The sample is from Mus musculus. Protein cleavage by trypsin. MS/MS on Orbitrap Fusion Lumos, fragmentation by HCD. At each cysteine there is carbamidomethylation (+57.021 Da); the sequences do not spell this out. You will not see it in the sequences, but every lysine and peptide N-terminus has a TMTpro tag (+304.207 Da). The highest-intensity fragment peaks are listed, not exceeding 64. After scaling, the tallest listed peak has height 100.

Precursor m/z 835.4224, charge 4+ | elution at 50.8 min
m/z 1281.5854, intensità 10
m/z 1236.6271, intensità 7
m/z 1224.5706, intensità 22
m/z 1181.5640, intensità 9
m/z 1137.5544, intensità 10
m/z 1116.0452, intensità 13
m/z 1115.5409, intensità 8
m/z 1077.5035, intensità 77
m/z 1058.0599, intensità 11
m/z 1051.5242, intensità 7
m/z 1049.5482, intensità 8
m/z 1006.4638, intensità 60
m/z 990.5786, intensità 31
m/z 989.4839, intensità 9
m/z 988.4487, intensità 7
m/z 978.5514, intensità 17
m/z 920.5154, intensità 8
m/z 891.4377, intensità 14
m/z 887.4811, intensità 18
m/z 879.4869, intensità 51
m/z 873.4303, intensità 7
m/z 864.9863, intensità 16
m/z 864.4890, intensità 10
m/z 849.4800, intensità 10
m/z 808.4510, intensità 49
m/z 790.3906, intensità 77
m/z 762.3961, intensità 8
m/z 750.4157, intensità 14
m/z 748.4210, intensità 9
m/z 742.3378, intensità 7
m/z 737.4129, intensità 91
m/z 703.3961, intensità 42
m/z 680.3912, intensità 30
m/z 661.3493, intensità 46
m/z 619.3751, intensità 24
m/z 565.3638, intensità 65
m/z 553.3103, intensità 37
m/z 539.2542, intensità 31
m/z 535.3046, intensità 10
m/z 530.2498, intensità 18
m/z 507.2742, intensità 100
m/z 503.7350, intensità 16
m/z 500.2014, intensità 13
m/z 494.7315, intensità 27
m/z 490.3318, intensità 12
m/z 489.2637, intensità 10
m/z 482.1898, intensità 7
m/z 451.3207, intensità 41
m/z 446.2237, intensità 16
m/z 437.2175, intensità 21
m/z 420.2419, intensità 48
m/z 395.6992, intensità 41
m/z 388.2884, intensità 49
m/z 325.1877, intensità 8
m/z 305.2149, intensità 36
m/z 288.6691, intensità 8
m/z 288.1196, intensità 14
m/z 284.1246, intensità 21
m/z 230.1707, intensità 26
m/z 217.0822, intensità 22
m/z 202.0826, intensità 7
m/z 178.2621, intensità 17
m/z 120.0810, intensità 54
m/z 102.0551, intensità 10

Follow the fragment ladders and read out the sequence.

With m/z 835.4224 and charge 4+, the precursor has a neutral mass of 3337.660 Da.

The y ladder begins at 19.018 (water plus a proton) and is read from the C-terminus:
y1 451.3207: +432.3029 = K(+304.21)
y2 565.3638: +114.0431 = N
y3 680.3912: +115.0274 = D
y4 737.4129: +57.0217 = G
y5 808.4510: +71.0381 = A
y6 879.4869: +71.0359 = A
y7 978.5514: +99.0645 = V
From the last y ion to the intact peptide (MH+): 2360.12 = a stretch of undetermined residues

Series: b; read from: N-terminus; start: a proton (1.007):
b1 420.2419: +419.2346 = D with the terminal +304.21
b2 507.2742: +87.0323 = S
b4 661.3493: +154.0751 = a gap (could be G + P, in either order)
b5 790.3906: +129.0413 = E
b6 891.4377: +101.0471 = T
b7 1006.4638: +115.0261 = D
b8 1077.5035: +71.0397 = A
b9 1224.5706: +147.0671 = F
b10 1281.5854: +57.0148 = G

Across the two ladders, b 1281.5854 to the complement of y 978.5514: 1079.54 = a stretch of undetermined residues

Combined: DS[gap 154.0751]ETDAFG[gap 1079.54]VAAGDNK. These steps give only the mass of each gap.

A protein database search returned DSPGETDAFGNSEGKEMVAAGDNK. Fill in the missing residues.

154.0751: PG, 154.074 by calculation
1079.54: NSEGK(tmtpro)EM, 1079.524 by calculation
The whole peptide comes to 3337.655 Da, against 3337.660 measured.

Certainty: almost certain, 99%
Explained peaks: 451.3207 -> y1; 565.3638 -> y2; 680.3912 -> y3; 737.4129 -> y4; 808.4510 -> y5; 879.4869 -> y6; 978.5514 -> y7; 864.4890 -> y11(2+); 1058.0599 -> y15(2+); 420.2419 -> b1; 507.2742 -> b2; 661.3493 -> b4; 790.3906 -> b5; 891.4377 -> b6; 1006.4638 -> b7; 1077.5035 -> b8; 1224.5706 -> b9; 1281.5854 -> b10; 1115.5409 -> b16(2+); 1049.5482 -> y15-NH3(2+); 489.2637 -> b2-H2O; 873.4303 -> b6-H2O; 988.4487 -> b7-H2O; 762.3961 -> a5; 202.0826 -> internal NS; 217.0822 -> internal TD; 284.1246 -> internal PGE; 288.1196 -> internal GET; 490.3318 -> internal GK; 500.2014 -> internal PGETD; 619.3751 -> internal EGK; 748.4210 -> internal EGKE; 750.4157 -> internal GKEM; 102.0551 -> immonium E; 120.0810 -> immonium F; 305.2149 -> cleaved tag; 864.9863 -> y11(2+) isotope; 1116.0452 -> b16(2+) isotope
Probable co-eluting peptide: ETPAPSPEGATTAPVQIPPSPR (3+), giving 535.3046 -> b2; 553.3103 -> y5; 703.3961 -> b4; 887.4811 -> b6; 990.5786 -> y9